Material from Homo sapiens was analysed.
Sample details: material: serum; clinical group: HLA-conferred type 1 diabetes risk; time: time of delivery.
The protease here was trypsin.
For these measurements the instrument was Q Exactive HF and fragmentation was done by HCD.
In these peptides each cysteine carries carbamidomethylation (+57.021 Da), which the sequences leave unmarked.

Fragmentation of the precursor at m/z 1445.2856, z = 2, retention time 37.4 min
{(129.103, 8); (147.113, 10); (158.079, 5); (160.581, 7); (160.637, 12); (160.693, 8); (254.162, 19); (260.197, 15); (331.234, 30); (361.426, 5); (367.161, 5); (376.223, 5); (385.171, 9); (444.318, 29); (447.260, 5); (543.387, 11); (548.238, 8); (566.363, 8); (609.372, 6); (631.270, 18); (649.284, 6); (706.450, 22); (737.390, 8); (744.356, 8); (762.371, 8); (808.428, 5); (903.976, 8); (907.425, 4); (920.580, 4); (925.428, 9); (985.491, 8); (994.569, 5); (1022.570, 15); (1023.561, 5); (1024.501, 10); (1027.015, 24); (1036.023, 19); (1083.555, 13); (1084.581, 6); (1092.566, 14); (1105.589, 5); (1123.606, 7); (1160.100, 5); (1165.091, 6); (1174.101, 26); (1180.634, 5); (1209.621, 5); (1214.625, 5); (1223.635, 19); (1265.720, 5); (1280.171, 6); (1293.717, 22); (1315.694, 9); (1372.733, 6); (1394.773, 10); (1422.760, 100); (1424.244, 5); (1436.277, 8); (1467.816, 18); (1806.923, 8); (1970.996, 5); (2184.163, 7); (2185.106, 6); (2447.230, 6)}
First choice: PRPGVTEATITGLEPGTEYTIYVIALK
P(correct): 0.99
Mods: none; Calculated mass: 2888.5535 Da; Cleavages seen: 17 of 26; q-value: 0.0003; Protein: Fibronectin (FN1, P02751); Position in protein: 2042-2068; Species: Homo sapiens; Stretches of unproven order: P1-R2, P3-E7, T9-I10, P15-E18
Peak labels:
- 129.103: y1-H2O
- 147.113: y1
- 254.162: b2
- 260.197: y2
- 331.234: y3
- 376.223: IYV internal
- 385.171: EPGT internal
- 444.318: y4
- 447.260: YVIA internal
- 543.387: y5
- 548.238: PGTEY internal
- 649.284: PGTEYT internal
- 706.450: y6
- 737.390: b7
- 808.428: b8
- 920.580: y8
- 985.491: b19²⁺
- 994.569: a10
- 1022.570: b10
- 1027.015: b20-H2O²⁺
- 1036.023: b20²⁺
- 1083.555: b21-H2O²⁺
- 1092.566: b21²⁺
- 1123.606: b11
- 1165.091: b22-H2O²⁺
- 1174.101: b22²⁺
- 1180.634: b12
- 1214.625: b23-H2O²⁺
- 1223.635: b23²⁺
- 1265.720: a13
- 1280.171: b24²⁺
- 1293.717: b13
- 1315.694: b25²⁺
- 1394.773: a14
- 1422.760: b14
- 1436.277: precursor-H2O²⁺
- 1467.816: y13
- 1806.923: b18